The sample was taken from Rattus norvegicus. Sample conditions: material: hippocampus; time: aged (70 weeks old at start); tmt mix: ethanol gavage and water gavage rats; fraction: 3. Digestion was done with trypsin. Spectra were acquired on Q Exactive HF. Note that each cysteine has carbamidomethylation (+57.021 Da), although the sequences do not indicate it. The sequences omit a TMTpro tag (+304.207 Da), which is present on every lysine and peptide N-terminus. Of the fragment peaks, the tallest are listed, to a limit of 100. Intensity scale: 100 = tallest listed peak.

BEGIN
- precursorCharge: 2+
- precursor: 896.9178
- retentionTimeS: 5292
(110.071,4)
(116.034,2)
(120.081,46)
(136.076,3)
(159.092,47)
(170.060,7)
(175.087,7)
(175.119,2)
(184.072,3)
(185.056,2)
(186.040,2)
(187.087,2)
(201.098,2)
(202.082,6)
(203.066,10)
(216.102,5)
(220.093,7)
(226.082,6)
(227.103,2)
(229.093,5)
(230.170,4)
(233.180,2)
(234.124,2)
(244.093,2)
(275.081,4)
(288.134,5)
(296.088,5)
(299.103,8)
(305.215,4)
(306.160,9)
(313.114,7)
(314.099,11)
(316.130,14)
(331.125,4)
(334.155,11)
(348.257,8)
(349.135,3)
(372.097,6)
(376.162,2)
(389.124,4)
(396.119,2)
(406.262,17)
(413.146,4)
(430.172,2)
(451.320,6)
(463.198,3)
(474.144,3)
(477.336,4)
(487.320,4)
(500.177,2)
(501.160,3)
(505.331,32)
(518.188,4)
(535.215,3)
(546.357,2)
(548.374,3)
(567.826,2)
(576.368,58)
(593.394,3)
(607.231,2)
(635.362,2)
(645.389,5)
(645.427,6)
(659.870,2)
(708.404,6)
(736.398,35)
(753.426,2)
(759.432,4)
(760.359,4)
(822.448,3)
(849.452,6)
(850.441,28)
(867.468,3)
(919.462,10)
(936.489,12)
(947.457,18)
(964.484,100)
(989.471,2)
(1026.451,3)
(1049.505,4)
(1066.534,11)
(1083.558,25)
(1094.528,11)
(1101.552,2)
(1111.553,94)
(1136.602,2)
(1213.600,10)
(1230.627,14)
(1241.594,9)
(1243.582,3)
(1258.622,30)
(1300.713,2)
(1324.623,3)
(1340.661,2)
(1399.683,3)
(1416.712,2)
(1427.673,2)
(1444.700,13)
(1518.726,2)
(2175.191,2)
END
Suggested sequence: TVACNNFFWENS, probability 99%
Modified residues: only the fixed ones | Formula: C74[13C]7H114N18[15N]2O24S | Theoretical neutral mass: 1791.8211 Da | Mass error: -0.0 ppm | Cleavages seen: 10 of 11 | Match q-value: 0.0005 | Source protein: Protein S100-A1 (S100a1, P35467) | Location: 83-94 | Taxon: Rattus norvegicus | Order taken from the database: N11-S12
Marked peaks: 964.484: b6, 1111.553: b7, 576.368: b3, 159.092: immonium W, 120.081: immonium F, 736.398: b4, 505.331: b2, 1258.622: b8, 850.441: b5, 1083.558: a7, 947.457: b6-NH3, 406.262: b1, 316.130: internal-WE, 1230.627: a8, 1444.700: b9, 936.489: a6, 334.155: internal-FW, 1094.528: b7-NH3, 203.066: y2-NH3, 306.160: internal-FW-CO, 1241.594: b8-NH3, 220.093: y2, 202.082: y2-H2O, 708.404: a4, 226.082: internal-EN-H2O, 288.134: internal-WE-CO, 229.093: internal-NN, 518.188: y4-NH3, 305.215: intact tag, 477.336: a2, 389.124: internal-CNN, 331.125: y3-H2O, 487.320: b2-H2O, 275.081: internal-CN, 548.374: a3, 463.198: internal-FWE, 822.448: a5, 349.135: y3, 535.215: y4, 244.093: internal-EN, 430.172: internal-WEN, 1427.673: b9-NH3, 1416.712: a9, 376.162: internal-NNF, 201.098: internal-NN-CO